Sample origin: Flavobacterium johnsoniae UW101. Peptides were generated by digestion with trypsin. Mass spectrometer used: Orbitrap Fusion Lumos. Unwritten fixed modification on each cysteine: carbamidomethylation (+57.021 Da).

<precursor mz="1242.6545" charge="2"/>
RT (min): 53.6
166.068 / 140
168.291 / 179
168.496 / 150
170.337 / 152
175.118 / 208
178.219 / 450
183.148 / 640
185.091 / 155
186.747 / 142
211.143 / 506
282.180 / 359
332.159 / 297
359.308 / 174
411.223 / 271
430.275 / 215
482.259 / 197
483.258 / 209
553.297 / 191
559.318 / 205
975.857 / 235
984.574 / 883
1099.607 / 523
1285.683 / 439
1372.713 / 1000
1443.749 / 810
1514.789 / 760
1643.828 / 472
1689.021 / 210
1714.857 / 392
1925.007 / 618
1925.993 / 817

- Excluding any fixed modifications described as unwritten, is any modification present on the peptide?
  Modifications to report: none.

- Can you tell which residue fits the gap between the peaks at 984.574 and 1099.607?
  Peak-to-peak difference 115.033; matches aspartate (D), residue mass 115.027.

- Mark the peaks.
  {"y1": 175.118, "int. PL-CO": 183.148, "b2-H2O": 185.091, "int. PL": 211.143, "int. PLA": 282.180, "b3-H2O": 332.159, "int. PLAE": 411.223, "y4": 430.275, "int. PLAEA": 482.259, "int. PLAEAA": 553.297, "y5": 559.318, "y9": 984.574, "y10": 1099.607, "y11": 1285.683, "y12": 1372.713, "y13": 1443.749, "y14": 1514.789, "y15": 1643.828, "y16": 1714.857, "y18": 1925.007, "b18": 1925.993}

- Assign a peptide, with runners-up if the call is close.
  TTFPLPLAEAASWDLQAIELAAR
Posterior probability: 99%